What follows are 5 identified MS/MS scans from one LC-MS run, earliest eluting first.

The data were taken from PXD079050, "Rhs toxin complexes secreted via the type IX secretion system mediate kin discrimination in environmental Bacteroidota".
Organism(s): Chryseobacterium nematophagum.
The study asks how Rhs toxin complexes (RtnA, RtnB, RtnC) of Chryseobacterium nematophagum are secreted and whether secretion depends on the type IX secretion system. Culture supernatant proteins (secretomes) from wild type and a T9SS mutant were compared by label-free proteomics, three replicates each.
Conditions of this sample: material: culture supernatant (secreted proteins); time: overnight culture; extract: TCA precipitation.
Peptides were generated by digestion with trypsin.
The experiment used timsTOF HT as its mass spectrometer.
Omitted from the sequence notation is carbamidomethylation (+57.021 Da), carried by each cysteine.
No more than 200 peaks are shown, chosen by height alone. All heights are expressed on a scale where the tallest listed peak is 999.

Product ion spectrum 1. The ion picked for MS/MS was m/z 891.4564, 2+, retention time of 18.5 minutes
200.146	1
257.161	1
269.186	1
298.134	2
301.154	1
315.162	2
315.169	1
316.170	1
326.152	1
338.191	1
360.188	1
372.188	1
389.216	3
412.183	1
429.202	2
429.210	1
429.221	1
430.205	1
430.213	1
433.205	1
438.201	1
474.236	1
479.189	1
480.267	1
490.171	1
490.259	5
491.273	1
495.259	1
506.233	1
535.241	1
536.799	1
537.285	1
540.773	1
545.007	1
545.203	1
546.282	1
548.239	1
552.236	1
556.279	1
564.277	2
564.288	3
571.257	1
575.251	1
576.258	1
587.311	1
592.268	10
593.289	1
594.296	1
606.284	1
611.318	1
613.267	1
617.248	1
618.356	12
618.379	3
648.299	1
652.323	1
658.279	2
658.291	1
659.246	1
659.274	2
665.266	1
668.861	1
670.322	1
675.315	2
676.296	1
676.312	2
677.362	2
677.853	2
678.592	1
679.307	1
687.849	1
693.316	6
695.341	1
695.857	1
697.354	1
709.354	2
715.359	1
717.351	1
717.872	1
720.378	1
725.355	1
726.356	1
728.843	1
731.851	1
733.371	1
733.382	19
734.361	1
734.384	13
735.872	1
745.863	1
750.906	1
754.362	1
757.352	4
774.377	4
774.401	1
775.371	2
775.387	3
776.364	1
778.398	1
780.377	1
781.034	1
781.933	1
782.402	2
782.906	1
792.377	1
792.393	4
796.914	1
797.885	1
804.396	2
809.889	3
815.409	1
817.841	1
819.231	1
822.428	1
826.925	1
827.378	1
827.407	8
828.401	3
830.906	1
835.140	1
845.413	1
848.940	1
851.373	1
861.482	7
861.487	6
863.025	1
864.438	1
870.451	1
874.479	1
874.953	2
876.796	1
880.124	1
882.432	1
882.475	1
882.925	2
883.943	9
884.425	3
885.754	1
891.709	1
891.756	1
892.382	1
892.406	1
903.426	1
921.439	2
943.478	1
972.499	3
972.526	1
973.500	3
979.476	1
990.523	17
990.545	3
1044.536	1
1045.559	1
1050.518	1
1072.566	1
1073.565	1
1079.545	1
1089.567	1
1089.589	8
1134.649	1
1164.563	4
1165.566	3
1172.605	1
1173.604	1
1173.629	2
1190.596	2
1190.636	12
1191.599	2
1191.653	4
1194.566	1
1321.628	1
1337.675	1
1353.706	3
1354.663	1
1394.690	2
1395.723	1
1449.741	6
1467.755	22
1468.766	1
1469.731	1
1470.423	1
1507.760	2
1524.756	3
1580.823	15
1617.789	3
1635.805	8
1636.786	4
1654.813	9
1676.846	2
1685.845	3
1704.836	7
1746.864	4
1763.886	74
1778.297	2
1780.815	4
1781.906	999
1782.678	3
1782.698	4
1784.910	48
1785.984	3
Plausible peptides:
* SNINYTVEKDKTNQK: 0.90
Monoisotopic mass: 1780.8955 Da
Mass error: +1.5 ppm
Residues the ladder does not order: S1-N2, N13-Q14
Fragment matches: 1781.906: prec; 1467.755: y12; 733.382: y6; 990.523: y8; 1580.823: y13; 734.384: y6 M+1; 618.356: y5; 1190.636: y10; 592.268: b5; 1635.805: b14; 1089.589: y9; 861.482: y7; 693.316: b6; 1449.741: y12-H2O; 490.259: y4; 1164.563: b10; 774.377: b7-H2O; 792.393: b7; 972.499: y8-H2O; 1165.566: b10 M+1; 1617.789: b14-H2O; 809.889: b14-NH3²⁺; 973.500: y8-H2O M+1; 775.387: b7-H2O M+1; 389.216: y3; 1353.706: y11; 675.315: b6-H2O; 564.277: a5; 1676.846: y14-H2O; 921.439: b8; 676.312: b6-H2O M+1; 782.402: y13-NH3²⁺; 575.251: b5-NH3; 429.210: b4; 372.188: y3-NH3; 315.169: b3; 1072.566: y9-NH3; 587.311: y10-NH3²⁺; 257.161: y2-H2O; 782.906: y13-NH3²⁺ M+1; 903.426: b8-H2O; 1468.766: y12 M+1; 676.296: b6-NH3; 697.354: b12²⁺; 412.183: b4-NH3; 1073.565: y9-NH3 M+1; 745.863: b13-NH3²⁺

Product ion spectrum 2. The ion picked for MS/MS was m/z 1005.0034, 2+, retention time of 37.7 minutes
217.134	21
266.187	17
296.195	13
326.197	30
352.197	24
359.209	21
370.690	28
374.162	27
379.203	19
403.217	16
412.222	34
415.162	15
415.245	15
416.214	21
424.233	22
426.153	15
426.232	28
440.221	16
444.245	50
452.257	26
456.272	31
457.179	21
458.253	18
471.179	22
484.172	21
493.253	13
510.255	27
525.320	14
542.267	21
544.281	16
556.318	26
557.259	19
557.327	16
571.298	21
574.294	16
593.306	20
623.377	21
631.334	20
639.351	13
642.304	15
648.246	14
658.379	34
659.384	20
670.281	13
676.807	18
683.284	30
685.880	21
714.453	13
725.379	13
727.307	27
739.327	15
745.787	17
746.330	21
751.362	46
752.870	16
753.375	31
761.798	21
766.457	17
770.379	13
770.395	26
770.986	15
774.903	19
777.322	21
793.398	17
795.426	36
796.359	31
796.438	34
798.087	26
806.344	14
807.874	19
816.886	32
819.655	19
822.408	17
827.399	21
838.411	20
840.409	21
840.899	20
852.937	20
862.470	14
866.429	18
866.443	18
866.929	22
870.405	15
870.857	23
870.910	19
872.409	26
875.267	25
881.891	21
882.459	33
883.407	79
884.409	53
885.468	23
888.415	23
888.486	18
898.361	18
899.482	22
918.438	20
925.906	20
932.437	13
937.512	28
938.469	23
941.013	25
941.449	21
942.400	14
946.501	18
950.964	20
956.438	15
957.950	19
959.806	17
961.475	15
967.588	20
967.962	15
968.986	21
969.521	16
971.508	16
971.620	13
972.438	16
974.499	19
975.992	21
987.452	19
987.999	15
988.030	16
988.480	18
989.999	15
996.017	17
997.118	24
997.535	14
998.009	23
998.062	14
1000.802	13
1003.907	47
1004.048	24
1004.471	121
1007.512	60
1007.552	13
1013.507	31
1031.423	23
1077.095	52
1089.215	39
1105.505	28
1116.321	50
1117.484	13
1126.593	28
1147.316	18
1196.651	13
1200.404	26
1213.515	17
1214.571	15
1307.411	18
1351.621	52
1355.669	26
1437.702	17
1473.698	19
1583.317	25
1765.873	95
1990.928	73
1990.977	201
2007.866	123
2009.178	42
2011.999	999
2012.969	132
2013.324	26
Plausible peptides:
* KDLSLTHSMISLGSCTMK: 0.90
Monoisotopic mass: 2007.9792 Da
Mass error: +6.5 ppm
Residues the ladder does not order: K1-D2, L3-S4, L5-T6, G13-C15, M17-K18
Fragment matches: 1765.873: y16; 883.407: y8; 884.409: y8 M+1; 1351.621: y12; 444.245: b4; 795.426: b7; 658.379: b6; 882.459: b8; 796.359: y7; 1013.507: b9; 683.284: y6; 426.232: b4-H2O; 1126.593: b10; 866.929: b16²⁺ M+1; 659.384: b6 M+1; 379.203: y3; 866.429: b16²⁺; 1214.571: y11; 932.437: y17-NH3²⁺

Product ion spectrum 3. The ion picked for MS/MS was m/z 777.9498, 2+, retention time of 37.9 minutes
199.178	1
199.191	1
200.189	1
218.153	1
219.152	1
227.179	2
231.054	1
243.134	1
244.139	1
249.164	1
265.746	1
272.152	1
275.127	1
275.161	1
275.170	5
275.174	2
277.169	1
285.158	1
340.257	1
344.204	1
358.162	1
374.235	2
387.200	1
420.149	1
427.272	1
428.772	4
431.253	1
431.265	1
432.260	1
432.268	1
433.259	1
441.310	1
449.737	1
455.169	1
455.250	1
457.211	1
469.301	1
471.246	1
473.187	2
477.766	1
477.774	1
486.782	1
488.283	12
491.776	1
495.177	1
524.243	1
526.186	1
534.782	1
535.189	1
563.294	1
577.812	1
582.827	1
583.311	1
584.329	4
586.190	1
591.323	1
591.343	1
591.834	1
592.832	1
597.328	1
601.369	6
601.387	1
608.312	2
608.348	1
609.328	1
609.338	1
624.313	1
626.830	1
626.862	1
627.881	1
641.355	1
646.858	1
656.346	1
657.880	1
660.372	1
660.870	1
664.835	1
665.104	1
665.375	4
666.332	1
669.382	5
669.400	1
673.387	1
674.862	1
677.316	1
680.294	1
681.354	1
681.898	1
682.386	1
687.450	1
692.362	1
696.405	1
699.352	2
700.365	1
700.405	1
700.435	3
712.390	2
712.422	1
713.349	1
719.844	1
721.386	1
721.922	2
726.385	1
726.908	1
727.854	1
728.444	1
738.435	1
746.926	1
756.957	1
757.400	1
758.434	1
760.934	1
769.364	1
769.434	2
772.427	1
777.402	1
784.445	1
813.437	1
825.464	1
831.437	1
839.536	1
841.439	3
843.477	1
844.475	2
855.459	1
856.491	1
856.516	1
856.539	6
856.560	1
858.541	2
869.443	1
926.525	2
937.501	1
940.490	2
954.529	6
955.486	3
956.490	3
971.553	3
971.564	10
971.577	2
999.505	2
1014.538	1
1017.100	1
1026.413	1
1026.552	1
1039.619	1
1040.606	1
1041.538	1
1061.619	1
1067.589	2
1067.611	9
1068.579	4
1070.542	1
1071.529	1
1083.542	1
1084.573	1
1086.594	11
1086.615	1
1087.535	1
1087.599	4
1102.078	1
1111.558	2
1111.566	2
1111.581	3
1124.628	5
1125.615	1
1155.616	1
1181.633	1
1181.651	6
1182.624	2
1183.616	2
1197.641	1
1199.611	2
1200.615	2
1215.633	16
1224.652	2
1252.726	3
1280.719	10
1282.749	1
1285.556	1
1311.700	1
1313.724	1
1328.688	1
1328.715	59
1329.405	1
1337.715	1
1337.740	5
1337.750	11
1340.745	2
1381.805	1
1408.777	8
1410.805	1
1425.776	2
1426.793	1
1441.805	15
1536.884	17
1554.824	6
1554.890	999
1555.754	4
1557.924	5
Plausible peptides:
* LIIEDDRVLGGVGAK: 0.90
Monoisotopic mass: 1553.8777 Da
Mass error: +4.7 ppm
Residues the ladder does not order: none
Fragment matches: 1554.890: prec; 1328.715: y13; 1215.633: y12; 1441.805: y14; 488.283: y6; 1086.594: y11; 1337.750: b13; 1280.719: b12; 971.564: y10; 1067.611: b9; 1408.777: b14; 856.539: y9; 601.369: y7; 954.529: b8; 1181.651: b11; 275.170: y3; 669.382: b13²⁺; 1124.628: b10; 428.772: y9²⁺; 1087.599: y11 M+1; 584.329: b5; 1068.579: y11-H2O; 700.435: y8; 1252.726: a12; 769.434: prec-NH3²⁺; 227.179: b2; 926.525: a8; 374.235: y4; 712.390: y14-H2O²⁺; 699.352: b6; 855.459: b7; 431.265: y5; 660.870: b13-NH3²⁺; 937.501: b8-NH3; 1039.619: a9; 656.346: y13-NH3²⁺; 1311.700: y13-NH3; 340.257: b3; 218.153: y2; 477.766: b8²⁺; 477.774: y10-NH3²⁺; 660.372: b13-H2O²⁺; 469.301: b4; 441.310: a4; 681.354: b6-H2O; 199.178: a2; 591.323: b11²⁺

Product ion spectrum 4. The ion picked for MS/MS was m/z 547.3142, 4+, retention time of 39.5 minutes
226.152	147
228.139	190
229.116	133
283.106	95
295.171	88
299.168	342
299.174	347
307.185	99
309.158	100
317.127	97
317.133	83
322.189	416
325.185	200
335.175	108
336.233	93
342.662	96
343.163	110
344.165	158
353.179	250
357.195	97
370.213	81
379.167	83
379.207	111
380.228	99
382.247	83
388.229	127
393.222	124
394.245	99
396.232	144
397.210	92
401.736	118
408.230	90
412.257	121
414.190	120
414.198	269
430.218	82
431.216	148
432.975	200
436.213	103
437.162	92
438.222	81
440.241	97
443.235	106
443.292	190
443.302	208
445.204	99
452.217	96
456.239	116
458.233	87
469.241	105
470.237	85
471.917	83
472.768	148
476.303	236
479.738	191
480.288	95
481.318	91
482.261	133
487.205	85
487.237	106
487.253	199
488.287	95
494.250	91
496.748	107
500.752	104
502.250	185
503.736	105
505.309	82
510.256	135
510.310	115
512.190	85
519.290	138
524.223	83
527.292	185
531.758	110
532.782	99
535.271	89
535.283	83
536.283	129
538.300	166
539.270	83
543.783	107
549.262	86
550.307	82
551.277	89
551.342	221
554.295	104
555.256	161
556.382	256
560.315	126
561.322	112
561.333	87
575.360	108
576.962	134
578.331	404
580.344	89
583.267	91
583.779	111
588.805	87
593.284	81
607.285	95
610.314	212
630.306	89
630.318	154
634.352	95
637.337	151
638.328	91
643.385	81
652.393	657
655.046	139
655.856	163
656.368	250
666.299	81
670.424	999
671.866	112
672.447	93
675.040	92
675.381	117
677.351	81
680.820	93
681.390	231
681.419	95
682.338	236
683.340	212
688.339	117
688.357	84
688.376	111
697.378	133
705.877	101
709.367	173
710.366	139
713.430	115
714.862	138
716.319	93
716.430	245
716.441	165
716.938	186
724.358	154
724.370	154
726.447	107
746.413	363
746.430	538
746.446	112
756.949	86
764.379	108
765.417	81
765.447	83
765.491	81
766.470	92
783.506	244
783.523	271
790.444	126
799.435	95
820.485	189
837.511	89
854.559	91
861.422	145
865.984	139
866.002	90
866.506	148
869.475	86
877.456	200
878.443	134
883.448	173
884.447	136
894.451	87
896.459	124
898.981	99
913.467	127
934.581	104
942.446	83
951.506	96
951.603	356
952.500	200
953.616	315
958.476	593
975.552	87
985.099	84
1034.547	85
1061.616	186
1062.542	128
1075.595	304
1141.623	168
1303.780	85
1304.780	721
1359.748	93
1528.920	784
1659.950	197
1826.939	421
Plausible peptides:
* IDLNAMPKPGPTPAINIAKPK: 0.99
Monoisotopic mass: 2185.2293 Da
Mass error: -0.7 ppm
Residues the ladder does not order: I1-D2, L3-N4, P9-G10, P11-T12, A18-K21
Fragment matches: 670.424: y6; 1528.920: y15; 652.393: y13²⁺; 578.331: internal PKPGPT; 951.603: y9; 299.174: internal LNA; 414.198: internal DLNA; 556.382: y5; 783.506: y7; 476.303: y9²⁺; 443.302: y4; 1659.950: y16; 716.938: y14²⁺ M+1; 527.292: b5; 716.441: y14²⁺; 866.506: y17²⁺ M+1; 510.256: b5-NH3; 229.116: b2; 482.261: b9-NH3²⁺; 412.257: internal AINI; 456.239: b4; 510.310: y15³⁺; 343.163: internal DLN; 575.360: y11²⁺; 934.581: y9-NH3; 380.228: internal PKPG; 898.981: b18-H2O²⁺; 317.127: internal NAM; 357.195: internal MPK; 766.470: y7-NH3; 854.559: y8; 866.002: y17²⁺; 580.344: internal PAINIA; 837.511: y8-NH3; 1303.780: y13; 643.385: y13-H2O²⁺

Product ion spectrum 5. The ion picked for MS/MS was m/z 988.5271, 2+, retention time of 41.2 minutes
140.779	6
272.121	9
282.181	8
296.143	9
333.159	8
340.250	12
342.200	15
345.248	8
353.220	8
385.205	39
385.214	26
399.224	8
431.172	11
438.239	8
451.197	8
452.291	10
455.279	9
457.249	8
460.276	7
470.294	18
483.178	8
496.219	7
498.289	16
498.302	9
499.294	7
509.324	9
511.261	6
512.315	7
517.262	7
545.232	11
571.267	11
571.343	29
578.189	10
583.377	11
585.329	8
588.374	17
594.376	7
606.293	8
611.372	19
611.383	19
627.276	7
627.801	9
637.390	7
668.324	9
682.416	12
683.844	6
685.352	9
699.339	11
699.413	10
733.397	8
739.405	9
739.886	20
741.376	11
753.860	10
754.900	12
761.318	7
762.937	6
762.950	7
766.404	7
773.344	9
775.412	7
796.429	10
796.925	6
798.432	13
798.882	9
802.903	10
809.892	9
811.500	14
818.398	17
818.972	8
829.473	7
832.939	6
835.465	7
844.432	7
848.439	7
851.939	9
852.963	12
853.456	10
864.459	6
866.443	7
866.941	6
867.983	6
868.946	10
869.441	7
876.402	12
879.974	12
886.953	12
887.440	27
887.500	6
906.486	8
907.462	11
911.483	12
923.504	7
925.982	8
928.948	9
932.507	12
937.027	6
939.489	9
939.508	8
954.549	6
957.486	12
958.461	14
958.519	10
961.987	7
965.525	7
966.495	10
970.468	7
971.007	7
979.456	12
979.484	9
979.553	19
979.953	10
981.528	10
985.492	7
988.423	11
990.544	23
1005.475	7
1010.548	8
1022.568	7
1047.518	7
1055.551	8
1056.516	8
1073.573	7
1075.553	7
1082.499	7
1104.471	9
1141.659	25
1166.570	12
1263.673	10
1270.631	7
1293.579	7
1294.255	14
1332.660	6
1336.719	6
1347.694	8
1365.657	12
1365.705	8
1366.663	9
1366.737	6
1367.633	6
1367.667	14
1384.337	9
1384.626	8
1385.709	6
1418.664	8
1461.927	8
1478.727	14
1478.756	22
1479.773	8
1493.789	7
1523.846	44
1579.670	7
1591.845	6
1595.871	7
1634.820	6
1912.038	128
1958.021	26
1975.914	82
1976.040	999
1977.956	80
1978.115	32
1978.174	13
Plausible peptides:
* VGDLIISLM[+15.9949]DSNNKDVVK: 0.90
Monoisotopic mass: 1975.0296 Da
Mass error: +5.1 ppm
Residues the ladder does not order: V1-D3, S7-L8, D10-N13, V16-K18
Fragment matches: 1976.040: prec; 385.205: b4; 571.343: y5-NH3; 1478.756: y13; 739.886: y13²⁺; 611.372: b6; 470.294: a5; 588.374: y5; 498.289: b5; 1367.667: y12 M+2; 811.500: b8; 798.432: y7-H2O; 1365.657: y12; 852.963: y15²⁺; 583.377: a6; 958.519: b9; 796.429: y14²⁺; 1366.663: y12 M+1; 272.121: b3; 1055.551: b10-H2O; 345.248: y3; 460.276: y4; 499.294: b5 M+1; 844.432: y15-NH3²⁺; 1591.845: y14; 796.925: y14²⁺ M+1